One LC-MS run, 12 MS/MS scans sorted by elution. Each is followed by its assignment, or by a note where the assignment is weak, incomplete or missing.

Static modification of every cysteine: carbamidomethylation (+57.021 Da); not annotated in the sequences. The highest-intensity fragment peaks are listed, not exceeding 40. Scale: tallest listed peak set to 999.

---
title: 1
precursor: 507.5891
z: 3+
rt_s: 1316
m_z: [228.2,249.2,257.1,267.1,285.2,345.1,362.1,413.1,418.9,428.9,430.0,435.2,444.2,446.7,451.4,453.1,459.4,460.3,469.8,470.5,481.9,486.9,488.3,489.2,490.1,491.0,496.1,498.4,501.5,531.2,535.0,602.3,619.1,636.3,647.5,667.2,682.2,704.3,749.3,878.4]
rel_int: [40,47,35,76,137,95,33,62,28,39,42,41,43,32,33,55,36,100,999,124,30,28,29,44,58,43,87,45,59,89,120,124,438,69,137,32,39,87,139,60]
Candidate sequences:
#1 GGP(+15.99)GPAGPRGVAGEP(+15.99)GR | low, 40%
#2 other | low, 60%
Peak annotations:
469.8: y15+++
619.1: y13++
285.2: b4
647.5: y14++
602.3: y6
535.0: y11++
460.3: b11++
345.1: y3
531.2: y5
704.3: y15++
496.1: b12++
267.1: b4-H2O
636.3: b15-H2O++
453.1: b6
435.2: b6-H2O
228.2: b3

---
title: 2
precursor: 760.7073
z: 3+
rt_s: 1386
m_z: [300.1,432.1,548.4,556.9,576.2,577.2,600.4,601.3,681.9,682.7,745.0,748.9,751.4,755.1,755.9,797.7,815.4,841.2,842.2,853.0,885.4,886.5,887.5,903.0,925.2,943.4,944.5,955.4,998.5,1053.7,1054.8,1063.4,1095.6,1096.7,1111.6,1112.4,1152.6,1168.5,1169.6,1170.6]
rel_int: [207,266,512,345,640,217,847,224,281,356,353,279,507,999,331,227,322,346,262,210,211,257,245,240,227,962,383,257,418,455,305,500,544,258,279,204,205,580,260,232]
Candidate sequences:
#1 RGSP(+15.99)GEAGSAGPAGPP(+15.99)GLRGSP(+15.99)GSR | very low, 35%
#2 other | moderate, 65%
Peak annotations:
755.1: p-H2O+++
943.4: b11
600.4: b6
576.2: y6
1168.5: b14
1053.7: b24++
944.5: b11 M+1
841.2: y19++
815.4: b9
1111.6: b13
432.1: y4
886.5: b10
925.2: b21++ or y21-H2O++
601.3: b6 M+1
577.2: y6 M+1
885.4: y9-NH3
853.0: b19++
1152.6: y12-NH3

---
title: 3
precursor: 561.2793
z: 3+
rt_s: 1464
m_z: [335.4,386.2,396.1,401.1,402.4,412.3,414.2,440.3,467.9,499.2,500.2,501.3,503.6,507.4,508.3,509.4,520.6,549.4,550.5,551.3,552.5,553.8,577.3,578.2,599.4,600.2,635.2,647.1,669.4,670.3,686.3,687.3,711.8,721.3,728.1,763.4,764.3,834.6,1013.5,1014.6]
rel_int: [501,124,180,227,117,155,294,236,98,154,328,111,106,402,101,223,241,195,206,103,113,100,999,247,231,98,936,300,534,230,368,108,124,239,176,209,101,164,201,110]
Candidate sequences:
#1 GVAGEP(+15.99)GRDGTP(+15.99)GGPGIR | very low, 25%
#2 GVAGEP(+15.99)GRDGTPGGP(+15.99)GIR | very low, 15%
#3 other | low, 60%
The doubt is over which residue is modified.
Peak annotations (first sequence):
635.2: y13++
669.4: y7
335.4: y7++
507.4: b11++
414.2: b5 or y9++
670.3: y7 M+1
509.4: y16+++ or b6-H2O
763.4: y16++
1013.5: b11
396.1: b5-H2O
728.1: y15++
499.2: y5
1014.6: b11 M+1

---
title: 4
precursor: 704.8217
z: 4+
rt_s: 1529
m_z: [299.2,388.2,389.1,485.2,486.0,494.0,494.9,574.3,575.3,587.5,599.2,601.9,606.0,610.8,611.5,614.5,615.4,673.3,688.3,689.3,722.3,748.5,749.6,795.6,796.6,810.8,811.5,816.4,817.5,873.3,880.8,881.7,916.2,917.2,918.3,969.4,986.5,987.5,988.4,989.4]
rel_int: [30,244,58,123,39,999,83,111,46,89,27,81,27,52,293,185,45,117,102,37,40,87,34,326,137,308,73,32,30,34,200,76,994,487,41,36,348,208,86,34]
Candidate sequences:
#1 GGP(+15.99)GERGEHGPP(+15.99)GPAGFP(+15.99)GAP(+15.99)GQNGEP(+15.99)GAK | very low, 30%
#2 other | moderate, 70%
Peak annotations:
494.0: y10++
916.2: b20++
986.5: y10
795.6: b17++
810.8: b26+++
388.2: y4
987.5: y10 M+1
880.8: b19++
614.5: y13++
574.3: y6
688.3: y7
587.5: b19+++
748.5: b24+++
389.1: y4 M+1
575.3: y6 M+1
689.3: y7 M+1
969.4: y10-NH3
873.3: y9
816.4: y8

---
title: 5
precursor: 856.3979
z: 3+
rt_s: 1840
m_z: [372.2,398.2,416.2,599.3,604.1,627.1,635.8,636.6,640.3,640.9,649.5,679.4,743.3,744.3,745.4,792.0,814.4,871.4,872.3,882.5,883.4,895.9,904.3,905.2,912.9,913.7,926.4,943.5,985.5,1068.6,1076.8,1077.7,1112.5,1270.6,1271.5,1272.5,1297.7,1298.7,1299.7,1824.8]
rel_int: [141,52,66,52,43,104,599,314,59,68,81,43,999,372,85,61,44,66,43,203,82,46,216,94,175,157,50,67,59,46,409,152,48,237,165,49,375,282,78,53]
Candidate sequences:
#1 GETGAP(+15.99)GLKGENGLP(+15.99)GDNGAP(+15.99)GPM(+15.99)GPR | very low, 15%
#2 GETGAP(+15.99)GLKGENGLP(+15.99)GDNGAP(+15.99)GP(+15.99)MGPR | very low, 10%
#3 GETGAP(+15.99)GLKGENGLP(+15.99)GDNGAP(+15.99)GPMGP(+15.99)R | very low, 10%
#4 other | moderate, 65%
The doubt is over which residue is modified.
Peak annotations (first sequence):
743.3: y7
635.8: y13++
1076.8: y22++
1297.7: b14
744.3: y7 M+1
1298.7: b14 M+1
1270.6: y13
904.3: b20-H2O++ or b20-NH3++
912.9: b20++
1271.5: y13 M+1
372.2: y7++
627.1: y13-H2O++ or y13-NH3++
649.5: b14++
416.2: b5
871.4: y9
792.0: b17++
640.3: b14-H2O++
985.5: y10
1824.8: b20
398.2: b5-H2O
814.4: y8
872.3: y9 M+1

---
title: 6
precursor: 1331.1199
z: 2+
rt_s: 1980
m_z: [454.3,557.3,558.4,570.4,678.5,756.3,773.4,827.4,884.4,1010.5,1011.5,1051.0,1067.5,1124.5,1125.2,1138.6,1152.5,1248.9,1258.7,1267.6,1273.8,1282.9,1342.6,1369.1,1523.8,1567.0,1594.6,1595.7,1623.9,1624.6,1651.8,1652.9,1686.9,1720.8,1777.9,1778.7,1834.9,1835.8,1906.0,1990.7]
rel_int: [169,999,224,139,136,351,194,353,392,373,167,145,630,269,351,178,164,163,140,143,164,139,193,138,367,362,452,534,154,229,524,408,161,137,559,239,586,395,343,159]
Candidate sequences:
#1 GAP(+15.99)GDRGEAGPP(+15.99)GPAGFAGPP(+15.99)GADGQPGAK | very low, 30%
#2 other | moderate, 70%
Peak annotations:
557.3: y6
1067.5: y12
1834.9: y21
1777.9: y20
1595.7: b18 M+1
1651.8: b19
1594.6: b18
1652.9: b19 M+1
1835.8: y21 M+1
884.4: b10
1010.5: y11
1523.8: b17
827.4: b9
756.3: b8
1906.0: y22
1124.5: y25++
1778.7: y20 M+1
558.4: y6 M+1
1342.6: y15
1138.6: y13
1011.5: y11 M+1
1623.9: a19
570.4: b6
1720.8: a20

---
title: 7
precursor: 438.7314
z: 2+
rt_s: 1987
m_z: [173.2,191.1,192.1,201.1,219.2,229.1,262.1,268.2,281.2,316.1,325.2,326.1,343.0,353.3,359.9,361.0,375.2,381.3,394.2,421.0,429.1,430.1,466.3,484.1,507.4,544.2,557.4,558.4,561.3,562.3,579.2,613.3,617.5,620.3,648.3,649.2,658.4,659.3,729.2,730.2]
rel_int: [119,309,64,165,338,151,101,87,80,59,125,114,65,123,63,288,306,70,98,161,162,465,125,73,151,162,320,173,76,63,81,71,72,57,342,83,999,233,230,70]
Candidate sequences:
#1 FANYIDK(+6.02) | very high, 99%
Chemical formula: C35[13C]6H59N9O12
Backbone bonds with an ion: 5 of 6
Protein's organism: Mus musculus
Peak annotations:
658.4: y5
430.1: p-H2O++
219.2: b2
191.1: a2
659.3: y5 M+1
729.2: y6
201.1: b2-H2O
544.2: y4
268.2: y2
381.3: y3
730.2: y6 M+1
316.1: b3-NH3

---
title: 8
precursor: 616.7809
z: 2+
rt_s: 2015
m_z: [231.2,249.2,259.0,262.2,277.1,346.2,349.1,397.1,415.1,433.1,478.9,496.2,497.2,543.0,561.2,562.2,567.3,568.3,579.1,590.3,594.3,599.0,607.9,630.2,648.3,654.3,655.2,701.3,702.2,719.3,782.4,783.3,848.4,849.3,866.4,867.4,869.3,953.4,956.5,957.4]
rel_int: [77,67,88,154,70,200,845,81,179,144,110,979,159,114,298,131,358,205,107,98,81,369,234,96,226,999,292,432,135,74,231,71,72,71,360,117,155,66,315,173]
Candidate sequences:
#1 Q(+0.98)FSSQSAFSSR | very high, 99%
Chemical formula: C52H77N15O20
Backbone bonds with an ion: 8 of 10
Protein's organism: Mus musculus
Peak annotations:
654.3: y6
496.2: y4
349.1: y3
866.4: b8-H2O
567.3: y5
956.5: y9
561.2: b5-H2O
655.2: y6 M+1
607.9: p-H2O++
782.4: y7
346.2: b3-H2O
957.4: y9 M+1
497.2: y4 M+1
869.3: y8
262.2: y2
433.1: b4-H2O
478.9: y9++
579.1: b5
259.0: b2-H2O
719.3: b7-H2O
783.3: y7 M+1
277.1: b2
249.2: a2
953.4: b9-H2O

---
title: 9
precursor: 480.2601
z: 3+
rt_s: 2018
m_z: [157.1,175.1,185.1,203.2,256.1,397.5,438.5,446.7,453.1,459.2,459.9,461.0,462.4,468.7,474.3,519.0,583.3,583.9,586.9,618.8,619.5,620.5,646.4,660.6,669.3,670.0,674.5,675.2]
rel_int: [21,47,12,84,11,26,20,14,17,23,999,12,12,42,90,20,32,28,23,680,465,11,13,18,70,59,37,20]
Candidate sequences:
#1 TTAENEFVM(+15.99)LK(+6.02)K(+6.02) | high, 90%
Chemical formula: C50[13C]12H103N15O21S
Backbone bonds with an ion: 3 of 11
Peak annotations:
618.8: y10++
474.3: p-H2O+++
203.2: b2
669.3: y11++
175.1: a2
583.3: y9++

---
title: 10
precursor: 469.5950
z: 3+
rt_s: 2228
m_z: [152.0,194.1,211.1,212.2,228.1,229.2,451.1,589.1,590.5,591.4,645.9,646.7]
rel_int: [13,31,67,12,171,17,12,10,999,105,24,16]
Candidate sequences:
#1 VQPYLDEFQK(+6.02)K(+6.02) | low, 60%
#2 other | low, 40%
Peak annotations:
590.5: y9++
228.1: b2
211.1: b2-NH3

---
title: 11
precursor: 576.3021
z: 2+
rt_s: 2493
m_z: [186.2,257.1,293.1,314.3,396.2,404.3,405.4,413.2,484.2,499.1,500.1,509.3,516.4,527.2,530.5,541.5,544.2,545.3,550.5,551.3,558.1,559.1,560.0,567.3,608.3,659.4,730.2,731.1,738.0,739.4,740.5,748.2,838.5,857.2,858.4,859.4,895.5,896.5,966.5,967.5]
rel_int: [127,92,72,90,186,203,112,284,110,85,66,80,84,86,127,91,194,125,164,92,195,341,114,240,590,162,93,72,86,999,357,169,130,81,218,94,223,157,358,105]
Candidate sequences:
#1 GQAGVMGFPGPK(+6.02) | very high, 99%
Chemical formula: C45[13C]6H80N14O14S
Backbone bonds with an ion: 7 of 11
Protein's organism: Mus musculus
Peak annotations:
739.4: y7
608.3: y6
966.5: y10
740.5: y7 M+1
413.2: b5
567.3: p-H2O++
895.5: y9
404.3: y4
544.2: b6
396.2: b5-NH3
748.2: b8
896.5: y9 M+1
838.5: y8
186.2: b2
967.5: y10 M+1
257.1: b3
551.3: y5
527.2: b6-NH3

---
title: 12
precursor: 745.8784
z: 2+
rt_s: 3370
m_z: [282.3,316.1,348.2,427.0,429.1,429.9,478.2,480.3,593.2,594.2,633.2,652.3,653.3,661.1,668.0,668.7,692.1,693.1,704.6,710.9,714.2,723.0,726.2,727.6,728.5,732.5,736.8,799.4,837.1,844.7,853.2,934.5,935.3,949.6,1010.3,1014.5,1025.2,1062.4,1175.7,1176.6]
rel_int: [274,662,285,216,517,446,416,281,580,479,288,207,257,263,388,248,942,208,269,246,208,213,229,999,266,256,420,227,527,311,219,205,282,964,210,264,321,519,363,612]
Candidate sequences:
#1 WELLQQ(+0.98)VDTTTR | moderate, 65%
#2 WELLQ(+0.98)QVDTTTR | very low, 35%
The doubt is over which residue is modified.
Protein's organism: Mus musculus
Peak annotations (first sequence):
692.1: y6
316.1: b2
593.2: y5
1062.4: y9
429.1: b3
736.8: p-H2O++
478.2: y4
1175.7: y10
653.3: b5-NH3 or y11++
799.4: b6
693.1: y6 M+1
652.3: b5-H2O

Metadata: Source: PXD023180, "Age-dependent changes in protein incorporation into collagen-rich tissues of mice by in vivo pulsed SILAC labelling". Sample from Mus musculus. Sample conditions: treatment: pulsed SILAC heavy lysine diet. Peptides were generated by digestion with trypsin. Fragmented by CID. Fragment tolerance: 0.5 m/z.